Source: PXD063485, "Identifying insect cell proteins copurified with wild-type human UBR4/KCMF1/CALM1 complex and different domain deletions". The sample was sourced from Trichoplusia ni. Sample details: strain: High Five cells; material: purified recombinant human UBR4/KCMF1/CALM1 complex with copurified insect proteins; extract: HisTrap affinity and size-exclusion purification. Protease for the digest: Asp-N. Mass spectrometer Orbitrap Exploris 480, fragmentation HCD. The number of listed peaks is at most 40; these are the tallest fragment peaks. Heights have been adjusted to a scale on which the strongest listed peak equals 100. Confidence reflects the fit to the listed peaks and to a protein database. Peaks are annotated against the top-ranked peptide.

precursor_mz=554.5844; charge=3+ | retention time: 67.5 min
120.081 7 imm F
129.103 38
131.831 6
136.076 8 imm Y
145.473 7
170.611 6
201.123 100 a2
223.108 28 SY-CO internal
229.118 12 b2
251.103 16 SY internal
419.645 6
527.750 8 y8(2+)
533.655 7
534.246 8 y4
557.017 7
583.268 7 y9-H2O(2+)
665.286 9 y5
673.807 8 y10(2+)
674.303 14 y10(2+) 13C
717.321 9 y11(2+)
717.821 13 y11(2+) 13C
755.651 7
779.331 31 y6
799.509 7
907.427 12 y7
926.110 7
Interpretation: DLSYEFKNMC[Carbamidomethyl]RQA
Estimated confidence: very strong, 99%
Next best: n/a
Chemical formula: C70H108N20O23S2
Calculated monoisotopic mass: 1660.7338 Da
Precursor mass error: -1.4 ppm
Bond coverage: 7 of 12
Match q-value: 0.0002
Species: Trichoplusia ni
Precursor neutral mass: 1660.731 Da
Order not shown by the fragments: D1-L2, Y4-E5, C10-A13